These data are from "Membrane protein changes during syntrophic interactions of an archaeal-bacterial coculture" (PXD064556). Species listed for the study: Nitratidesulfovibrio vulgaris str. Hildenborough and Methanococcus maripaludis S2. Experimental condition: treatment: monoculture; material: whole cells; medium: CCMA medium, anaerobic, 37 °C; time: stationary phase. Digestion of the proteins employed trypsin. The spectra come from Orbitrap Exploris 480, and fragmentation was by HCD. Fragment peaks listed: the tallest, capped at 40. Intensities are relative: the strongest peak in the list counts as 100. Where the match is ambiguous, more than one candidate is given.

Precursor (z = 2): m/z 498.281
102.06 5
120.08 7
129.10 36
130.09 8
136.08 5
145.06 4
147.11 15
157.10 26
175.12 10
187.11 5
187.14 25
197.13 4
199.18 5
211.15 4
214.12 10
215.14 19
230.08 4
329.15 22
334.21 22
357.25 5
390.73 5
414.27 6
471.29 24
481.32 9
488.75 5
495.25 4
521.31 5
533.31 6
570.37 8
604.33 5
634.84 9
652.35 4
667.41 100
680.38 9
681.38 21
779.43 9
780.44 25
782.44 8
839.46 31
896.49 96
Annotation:
m/z 147.11: y1
m/z 357.25: y3
m/z 414.27: y4
m/z 471.29: y5
m/z 570.37: y6
m/z 667.41: y7
m/z 334.21: y7++
m/z 782.44: y8
m/z 839.46: y9
m/z 896.49: y10
m/z 157.10: b2
m/z 214.12: b3
m/z 329.15: b4
m/z 130.09: y1-NH3
m/z 129.10: a2
m/z 197.13: PV internal
m/z 211.15: PI internal
m/z 230.08: GGD internal
m/z 521.31: PVGGPI internal
Rank 1: VGGDPVGGPIK
Confidence: very high
Modified residues: none
Backbone bonds with an ion: 9 of 10
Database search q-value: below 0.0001
Neutral mass: 994.547 Da
Residues whose order the peaks leave open: P9-I10